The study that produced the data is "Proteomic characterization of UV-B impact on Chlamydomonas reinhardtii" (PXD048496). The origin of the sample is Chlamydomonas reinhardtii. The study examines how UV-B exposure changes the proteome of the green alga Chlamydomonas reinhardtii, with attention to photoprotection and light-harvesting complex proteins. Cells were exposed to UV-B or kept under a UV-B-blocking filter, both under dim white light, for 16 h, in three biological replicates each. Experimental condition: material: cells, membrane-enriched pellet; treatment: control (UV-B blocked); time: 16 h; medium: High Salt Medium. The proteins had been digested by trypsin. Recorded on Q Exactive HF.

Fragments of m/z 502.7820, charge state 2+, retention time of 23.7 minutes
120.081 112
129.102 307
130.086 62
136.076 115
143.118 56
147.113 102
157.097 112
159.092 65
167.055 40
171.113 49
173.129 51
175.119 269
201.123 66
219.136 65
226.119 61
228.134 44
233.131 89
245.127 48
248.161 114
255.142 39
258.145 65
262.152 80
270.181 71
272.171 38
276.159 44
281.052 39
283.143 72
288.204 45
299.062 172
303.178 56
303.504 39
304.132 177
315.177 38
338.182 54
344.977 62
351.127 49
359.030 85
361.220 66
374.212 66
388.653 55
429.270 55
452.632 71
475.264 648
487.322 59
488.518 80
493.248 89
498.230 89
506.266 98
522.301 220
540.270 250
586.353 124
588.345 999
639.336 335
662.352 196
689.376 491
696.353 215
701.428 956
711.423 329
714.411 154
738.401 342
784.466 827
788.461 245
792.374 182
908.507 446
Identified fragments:
a2+	129.102
b2+	157.097
y1+	175.119
y2-NH3+	245.127
y2+	262.152
b3+	304.132
y3+	361.220
internal-M(ox)LI	374.212
y4+	475.264
y5+	588.345
y6+	701.428
y7-CH4SO+	784.466
Sequences that fit:
#1 GVM(ox)LINVSR - 99%
Mods: oxidation on M3
Molecular formula: C42H77N13O13S
Calculated mass: 1003.5485 Da
Precursor error: +1.0 ppm
Explained intensity: 42%
Bond coverage: 7 of 8
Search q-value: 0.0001